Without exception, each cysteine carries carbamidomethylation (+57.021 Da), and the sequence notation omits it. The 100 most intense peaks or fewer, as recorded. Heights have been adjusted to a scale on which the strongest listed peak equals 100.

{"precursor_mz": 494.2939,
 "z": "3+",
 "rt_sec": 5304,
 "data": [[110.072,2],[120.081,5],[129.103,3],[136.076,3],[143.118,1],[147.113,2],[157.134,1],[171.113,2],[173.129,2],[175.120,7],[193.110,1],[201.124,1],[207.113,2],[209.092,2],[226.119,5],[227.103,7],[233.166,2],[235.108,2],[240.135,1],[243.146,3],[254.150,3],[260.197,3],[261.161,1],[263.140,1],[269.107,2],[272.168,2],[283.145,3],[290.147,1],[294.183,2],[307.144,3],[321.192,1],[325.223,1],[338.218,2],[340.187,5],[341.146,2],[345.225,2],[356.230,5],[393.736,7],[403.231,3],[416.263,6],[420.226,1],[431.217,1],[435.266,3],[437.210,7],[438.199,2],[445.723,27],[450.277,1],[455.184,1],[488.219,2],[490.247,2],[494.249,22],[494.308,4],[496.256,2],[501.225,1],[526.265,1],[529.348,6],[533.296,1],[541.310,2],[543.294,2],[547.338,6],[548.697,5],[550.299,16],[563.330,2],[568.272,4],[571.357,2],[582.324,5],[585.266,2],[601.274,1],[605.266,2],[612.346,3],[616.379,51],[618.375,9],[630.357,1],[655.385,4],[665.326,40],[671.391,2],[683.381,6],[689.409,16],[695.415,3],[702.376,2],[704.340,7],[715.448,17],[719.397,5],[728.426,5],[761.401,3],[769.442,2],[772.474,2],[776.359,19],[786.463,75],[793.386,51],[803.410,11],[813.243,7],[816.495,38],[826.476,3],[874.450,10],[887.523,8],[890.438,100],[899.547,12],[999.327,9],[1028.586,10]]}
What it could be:
1) NKIPELPAAFKPR (firm, 99%)
Mods: none
Monoisotopic mass: 1479.8562 Da
Precursor mass error: +2.5 ppm
Bonds covered: 11 of 12
Precursor neutral mass: 1479.860 Da
Residues whose order the peaks leave open: N1-K2
Fragment ions: 120.08: immonium F, 175.12: y1, 226.12: b2-NH3, 240.14: int. PAA, 243.15: b2, 272.17: y2, 338.22: b3-H2O, 340.19: int. IPE, 356.23: b3, 393.74: y7++, 435.27: b4-H2O, 450.28: y8++, 541.31: b10++, 547.34: y4, 563.33: y10++, 582.32: b5, 618.38: y5, 689.41: y6, 695.42: b6, 769.44: y7-NH3, 786.46: y7, 899.55: y8, 1028.59: y9
Likely co-fragmented peptide: VATVSLAGLR [z=2] - 171.11: b2, 345.23: y3, 416.26: y4, 529.35: y5, 616.38: y6, 715.45: y7, 816.50: y8

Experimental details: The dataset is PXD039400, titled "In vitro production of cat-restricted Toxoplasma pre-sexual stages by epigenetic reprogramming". Organisms in this study: Homo sapiens and Toxoplasma gondii RH. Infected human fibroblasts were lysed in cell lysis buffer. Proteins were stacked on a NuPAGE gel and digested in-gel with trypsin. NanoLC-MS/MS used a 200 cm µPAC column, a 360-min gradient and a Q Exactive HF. Sample conditions: strain: RH AP2XII-1 mAID / AP2XI-2 mAID; material: infected human foreskin fibroblast cells; genotype: AP2XII-1 and AP2XI-2 conditional double knockdown (auxin-inducible degron); treatment: indole-3-acetic acid (AP2 depletion); time: 48 h; medium: DMEM with 10% fetal bovine serum. The protease here was trypsin. Measurements were performed with Q Exactive HF as the instrument.